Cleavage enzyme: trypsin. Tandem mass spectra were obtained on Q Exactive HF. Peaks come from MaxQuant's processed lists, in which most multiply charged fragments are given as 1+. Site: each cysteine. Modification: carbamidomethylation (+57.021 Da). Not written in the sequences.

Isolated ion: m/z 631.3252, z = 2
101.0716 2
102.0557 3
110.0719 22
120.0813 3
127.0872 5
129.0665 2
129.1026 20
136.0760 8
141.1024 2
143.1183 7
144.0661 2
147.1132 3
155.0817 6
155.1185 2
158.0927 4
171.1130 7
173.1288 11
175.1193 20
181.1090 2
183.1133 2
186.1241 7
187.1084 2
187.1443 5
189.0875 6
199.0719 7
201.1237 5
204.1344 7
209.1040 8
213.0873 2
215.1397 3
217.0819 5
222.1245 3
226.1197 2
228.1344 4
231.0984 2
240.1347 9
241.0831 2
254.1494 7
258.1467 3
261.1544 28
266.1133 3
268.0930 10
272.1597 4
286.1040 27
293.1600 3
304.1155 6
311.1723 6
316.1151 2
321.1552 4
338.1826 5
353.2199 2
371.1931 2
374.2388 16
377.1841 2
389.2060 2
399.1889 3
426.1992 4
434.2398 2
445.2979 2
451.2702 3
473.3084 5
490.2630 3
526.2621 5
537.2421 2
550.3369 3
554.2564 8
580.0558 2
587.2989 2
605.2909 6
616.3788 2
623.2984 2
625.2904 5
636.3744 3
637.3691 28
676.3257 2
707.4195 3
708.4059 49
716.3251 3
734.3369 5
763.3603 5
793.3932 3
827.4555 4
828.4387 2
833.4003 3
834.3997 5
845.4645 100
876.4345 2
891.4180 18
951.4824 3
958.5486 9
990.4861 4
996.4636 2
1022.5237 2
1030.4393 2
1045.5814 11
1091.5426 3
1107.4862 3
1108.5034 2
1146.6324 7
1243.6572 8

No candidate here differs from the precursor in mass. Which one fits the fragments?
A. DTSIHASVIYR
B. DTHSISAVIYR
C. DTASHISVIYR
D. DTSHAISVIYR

Answer: A
Count of matched b and y ions: 14 for A, 9 for B, 9 for C and 11 for D.

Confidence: 0.99
Annotation: 110.0719 (immonium H), 136.0760 (immonium Y), 158.0927 (y1-NH3), 173.1288 (internal SI-CO), 175.1193 (y1), 181.1090 (internal HA-CO), 183.1133 (internal SI-H2O), 187.1084 (internal SV), 189.0875 (a2), 199.0719 (b2-H2O), 201.1237 (internal SI), 209.1040 (internal HA), 217.0819 (b2), 240.1347 (internal ASV-H2O), 258.1467 (internal ASV), 286.1040 (b3-H2O), 304.1155 (b3), 321.1552 (y2-NH3), 338.1826 (y2), 399.1889 (b4-H2O), 434.2398 (y3-NH3), 451.2702 (y3), 526.2621 (a5), 550.3369 (y4), 554.2564 (b5), 625.2904 (b6), 637.3691 (y5), 708.4059 (y6), 793.3932 (b8-H2O), 827.4555 (y7-H2O), 828.4387 (y7-NH3), 845.4645 (y7), 958.5486 (y8), 1045.5814 (y9), 1146.6324 (y10)